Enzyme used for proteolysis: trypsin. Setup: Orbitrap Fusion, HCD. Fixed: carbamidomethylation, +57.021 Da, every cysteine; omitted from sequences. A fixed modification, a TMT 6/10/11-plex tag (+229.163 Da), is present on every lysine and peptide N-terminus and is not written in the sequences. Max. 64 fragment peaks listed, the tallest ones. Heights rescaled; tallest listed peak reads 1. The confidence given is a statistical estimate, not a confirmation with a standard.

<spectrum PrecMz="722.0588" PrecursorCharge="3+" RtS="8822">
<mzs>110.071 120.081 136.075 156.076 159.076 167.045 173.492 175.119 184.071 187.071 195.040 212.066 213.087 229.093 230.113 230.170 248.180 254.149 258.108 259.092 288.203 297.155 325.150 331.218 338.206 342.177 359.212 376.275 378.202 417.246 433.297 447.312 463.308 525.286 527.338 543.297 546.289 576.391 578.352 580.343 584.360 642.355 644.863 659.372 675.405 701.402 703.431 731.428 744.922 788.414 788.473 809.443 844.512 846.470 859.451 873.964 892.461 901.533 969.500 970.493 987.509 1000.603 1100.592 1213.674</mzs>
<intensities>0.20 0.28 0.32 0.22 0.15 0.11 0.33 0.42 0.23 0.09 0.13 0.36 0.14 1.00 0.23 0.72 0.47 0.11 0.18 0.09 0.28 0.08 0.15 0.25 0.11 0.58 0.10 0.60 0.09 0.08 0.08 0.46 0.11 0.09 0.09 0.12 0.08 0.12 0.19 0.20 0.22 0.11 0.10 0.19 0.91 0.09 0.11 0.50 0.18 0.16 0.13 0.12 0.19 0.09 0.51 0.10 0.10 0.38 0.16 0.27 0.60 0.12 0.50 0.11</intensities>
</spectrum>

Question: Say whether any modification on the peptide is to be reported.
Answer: Yes. Mods: oxidation on M11.

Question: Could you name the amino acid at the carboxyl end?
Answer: Lysine (K)

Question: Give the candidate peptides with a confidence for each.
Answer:
1. TPVGFIGVGNM[+15.9949]GNPMAK	99%

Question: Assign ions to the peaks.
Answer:
F immonium 120.081
whole tag 230.170
internal-PVG 254.149
b1 331.218
y4++ 338.206
y1 376.275
y2 447.312
b3 527.338
y3 578.352
b4 584.360
y4 675.405
a5 703.431
b5 731.428
b6 844.512
y6 846.470
b7 901.533
b8 1000.603

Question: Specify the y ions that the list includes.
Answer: y1, y2, y3, y4 and y6.

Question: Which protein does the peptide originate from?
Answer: 3-hydroxyisobutyrate dehydrogenase, mitochondrial (HIBADH, A0A0B8S072), residues 40 to 56.

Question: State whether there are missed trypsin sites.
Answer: No.